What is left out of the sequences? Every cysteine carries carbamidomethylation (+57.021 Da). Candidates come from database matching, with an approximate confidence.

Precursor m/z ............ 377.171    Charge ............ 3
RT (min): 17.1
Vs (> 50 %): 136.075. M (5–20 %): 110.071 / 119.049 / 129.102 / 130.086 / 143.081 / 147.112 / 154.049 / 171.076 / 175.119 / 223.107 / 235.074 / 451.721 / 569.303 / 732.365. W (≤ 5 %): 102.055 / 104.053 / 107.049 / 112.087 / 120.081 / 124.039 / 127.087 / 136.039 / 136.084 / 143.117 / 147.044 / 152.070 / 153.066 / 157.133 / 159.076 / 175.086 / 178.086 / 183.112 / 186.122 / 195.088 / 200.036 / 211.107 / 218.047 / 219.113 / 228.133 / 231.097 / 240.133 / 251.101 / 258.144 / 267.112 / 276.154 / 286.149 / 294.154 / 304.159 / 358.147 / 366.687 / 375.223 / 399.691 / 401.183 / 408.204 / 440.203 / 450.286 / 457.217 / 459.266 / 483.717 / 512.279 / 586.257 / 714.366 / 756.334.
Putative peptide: YSM[Oxidation]YGHVEK
Certainty: almost certain, 99%
Close rivals: none in contention
Elemental formula: C50H72N12O16S
Calculated mass: 1128.4910 Da
Matched intensity: 66%
Cleavages seen: 8 of 8
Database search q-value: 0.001
Protein: NAD(P)H dehydrogenase (quinone) (AXG93_4085s1300, A0A176WHV2)
Position in protein: 10-18
Protein's organism: Marchantia polymorpha
Neutral mass: 1128.491 Da
Specificity: one end was not made by the enzyme
Stretches of unproven order: none
Explained peaks:
  102.055 imm(E)
  104.053 imm(M)
  110.071 imm(H)
  129.102 y(1)-H2O
  130.086 y(1)-NH3
  136.075 imm(Y)
  147.112 y(1)
  195.088 internal GH
  223.107 a(2)
  235.074 internal SM[Oxidation]
  251.101 b(2)
  258.144 y(2)-H2O
  276.154 y(2)
  294.154 internal GHV
  358.147 internal YGH
  366.687 y(6)++
  375.223 y(3)
  408.204 y(7)-CH4SO++
  440.203 y(7)++
  451.721 y(8)-CH4SO++
  457.217 internal YGHV
  483.717 y(8)++
  512.279 y(4)
  569.303 y(5)
  732.365 y(6)

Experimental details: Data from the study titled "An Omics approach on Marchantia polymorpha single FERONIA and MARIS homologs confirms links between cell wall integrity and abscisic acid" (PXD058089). The sample originates from Marchantia polymorpha. Conditions of this sample: run type: fraction series; material: thallus with rhizoids; pooled conditions: Tak-1, Tak-2, Mpfer-1, Mpmri-1; extract: strong cation exchange fractionation; fraction: SCX fraction 8. Digestion enzyme: trypsin. Instrument and fragmentation method: Q Exactive Plus, HCD.